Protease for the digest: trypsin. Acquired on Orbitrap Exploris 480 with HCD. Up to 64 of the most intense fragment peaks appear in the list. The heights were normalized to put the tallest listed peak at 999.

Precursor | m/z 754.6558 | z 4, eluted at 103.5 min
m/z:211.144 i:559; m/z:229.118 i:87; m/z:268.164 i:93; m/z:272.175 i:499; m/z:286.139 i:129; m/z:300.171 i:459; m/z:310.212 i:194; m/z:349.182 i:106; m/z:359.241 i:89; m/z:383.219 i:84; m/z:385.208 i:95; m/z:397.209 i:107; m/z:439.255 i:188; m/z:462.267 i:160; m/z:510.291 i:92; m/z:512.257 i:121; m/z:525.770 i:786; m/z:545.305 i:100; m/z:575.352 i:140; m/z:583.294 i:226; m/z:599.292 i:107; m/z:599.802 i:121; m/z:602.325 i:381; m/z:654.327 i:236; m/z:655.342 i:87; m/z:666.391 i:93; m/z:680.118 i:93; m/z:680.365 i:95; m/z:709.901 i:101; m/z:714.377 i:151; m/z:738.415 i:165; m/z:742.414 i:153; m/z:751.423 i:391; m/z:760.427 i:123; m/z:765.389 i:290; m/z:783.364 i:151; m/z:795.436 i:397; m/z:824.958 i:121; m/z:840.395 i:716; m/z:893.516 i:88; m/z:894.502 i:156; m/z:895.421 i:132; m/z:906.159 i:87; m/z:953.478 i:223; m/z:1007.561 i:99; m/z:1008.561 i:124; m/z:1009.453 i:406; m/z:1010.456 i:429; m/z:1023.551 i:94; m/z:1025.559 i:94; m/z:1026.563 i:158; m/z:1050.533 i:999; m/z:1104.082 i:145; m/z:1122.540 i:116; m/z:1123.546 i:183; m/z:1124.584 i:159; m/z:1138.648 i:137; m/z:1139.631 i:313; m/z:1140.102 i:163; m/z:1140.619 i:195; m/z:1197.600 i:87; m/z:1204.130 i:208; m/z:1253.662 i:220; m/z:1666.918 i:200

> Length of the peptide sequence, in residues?
Number of residues: 28.

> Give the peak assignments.
383.219 → y3+
512.257 → y4+
583.294 → y5+
654.327 → y6+
783.364 → y7+
840.395 → y8+
953.478 → y9+
1050.533 → y10+
525.770 → y10++
1197.600 → y11+
1104.082 → y21++
1204.130 → y23++
1253.662 → y24++
906.159 → y26+++
300.171 → b2+
738.415 → b6+
1023.551 → b19-NH3++
272.175 → a2+
211.144 → internal PL
229.118 → internal VE
268.164 → internal PLG
310.212 → internal PLV
397.209 → internal PLGE
439.255 → internal PLVE
510.291 → internal PLVEA

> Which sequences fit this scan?
LWPLVEAGAVRPLIDSTFPLGEAAEAHR [high]
Further peaks fit a co-eluting peptide: SKGNVIDPLTLIDEYGADALR (3+, m/z 754.06): y3+ 359.241, y5+ 545.305, y6+ 602.325, b7+ 714.377, y7+ 765.389, y9+ 1009.453, b10+ 1025.559, y10+ 1122.540, b11+ 1138.648